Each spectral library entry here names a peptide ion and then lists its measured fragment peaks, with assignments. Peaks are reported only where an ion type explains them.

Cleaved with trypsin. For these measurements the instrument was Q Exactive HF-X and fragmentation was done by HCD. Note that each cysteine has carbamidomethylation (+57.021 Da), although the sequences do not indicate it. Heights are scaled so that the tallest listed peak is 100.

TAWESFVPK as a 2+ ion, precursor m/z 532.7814
102.057 8 immonium E
120.083 37 immonium F
129.104 24 y1-H2O
130.088 8 y1-NH3
145.099 100 a2
147.115 19 y1
159.094 78 immonium W
173.094 39 b2
226.158 12 y2-H2O
244.169 94 y2
258.126 7 internal AW
316.133 13 internal WE
343.239 12 y3
364.155 9 internal ESF
438.225 36 y7-NH3²⁺
446.738 9 y7²⁺
577.342 24 y5
706.386 36 y6
892.469 37 y7
Confidence: 99%

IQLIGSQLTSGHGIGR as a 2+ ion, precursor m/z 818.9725
225.127 11 b2-NH3
232.144 17 y2
242.153 100 b2
355.238 84 b3
402.251 17 y4
468.323 9 b4
539.314 6 y5
585.312 13 y12²⁺
596.336 9 y6
641.853 17 y13²⁺
683.367 16 y7
698.399 32 y14²⁺
753.918 9 y15-NH3²⁺
762.430 10 y15²⁺
784.416 30 y8
809.969 11 prec-H2O²⁺
897.503 22 y9
1025.565 13 y10
1112.595 19 y11
1169.617 83 y12
1282.704 32 y13
1395.786 26 y14
Confidence: 99%

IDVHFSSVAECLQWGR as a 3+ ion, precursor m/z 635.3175
102.057 27 immonium E
110.073 12 immonium H
120.083 24 immonium F
133.045 40 immonium C(cam)
159.094 11 immonium W
173.094 10 internal AE-CO
175.121 23 y1
201.089 18 internal AE
232.144 53 y2
242.153 8 internal LQ
272.073 9 internal EC-H2O
290.085 9 internal EC
361.122 10 internal AEC
401.199 10 y3-NH3
402.186 9 internal CLQ
410.206 12 y6²⁺
418.225 91 y3
465.252 18 b4
528.275 9 y4-H2O
529.260 22 y4-NH3
546.285 100 y4
612.321 20 b5
659.370 70 y5
699.358 12 b6
768.377 25 b7-H2O
786.389 22 b7
819.404 66 y6
867.446 31 b8-H2O
885.456 26 b8
948.446 34 y7
956.495 30 b9
1019.488 21 y8
1085.539 22 b10
Confidence: 99%